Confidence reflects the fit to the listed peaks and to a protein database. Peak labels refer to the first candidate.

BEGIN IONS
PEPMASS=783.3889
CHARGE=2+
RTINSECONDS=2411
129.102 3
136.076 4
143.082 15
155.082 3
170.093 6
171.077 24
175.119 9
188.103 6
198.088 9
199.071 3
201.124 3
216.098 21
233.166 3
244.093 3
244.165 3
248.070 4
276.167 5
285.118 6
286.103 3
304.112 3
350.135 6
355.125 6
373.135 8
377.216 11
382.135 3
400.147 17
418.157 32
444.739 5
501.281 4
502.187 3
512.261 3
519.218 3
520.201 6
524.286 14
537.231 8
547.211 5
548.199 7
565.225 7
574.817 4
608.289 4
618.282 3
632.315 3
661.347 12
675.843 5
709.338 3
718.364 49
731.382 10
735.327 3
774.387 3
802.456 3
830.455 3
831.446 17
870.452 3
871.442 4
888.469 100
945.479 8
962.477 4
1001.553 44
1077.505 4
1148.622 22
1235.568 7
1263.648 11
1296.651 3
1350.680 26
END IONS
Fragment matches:
175.12	y1
276.17	y2
377.22	y3
524.29	y4
661.35	y5
718.36	y6
831.45	y7
888.47	y8
444.74	y8++
1001.55	y9
501.28	y9++
1148.62	y10
574.82	y10++
1263.65	y11
1350.68	y12
675.84	y12++
216.10	b2
418.16	b4
565.23	b5
735.33	b7
870.45	y8-H2O
871.44	y8-NH3
198.09	b2-H2O
285.12	b3-H2O
400.15	b4-H2O
547.21	b5-H2O
188.10	a2
537.23	a5
774.39	prec-H2O++
286.10	int TSD-H2O
304.11	int TSD
350.14	int SDF
Suggested sequence: (cam)-GTSDFLGLGHFTTR
Estimated confidence: uncertain
Not ruled out: none close
Measured neutral mass: 1564.763 Da

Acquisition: Sample origin: Homo sapiens. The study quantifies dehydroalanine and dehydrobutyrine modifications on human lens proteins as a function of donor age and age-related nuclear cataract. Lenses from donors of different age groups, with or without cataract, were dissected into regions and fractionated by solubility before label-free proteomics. Experimental condition: material: lens fiber cells; extract: urea-insoluble fraction. Proteins were subjected to digestion with trypsin. Fragment spectra were generated by HCD and measured on Q Exactive.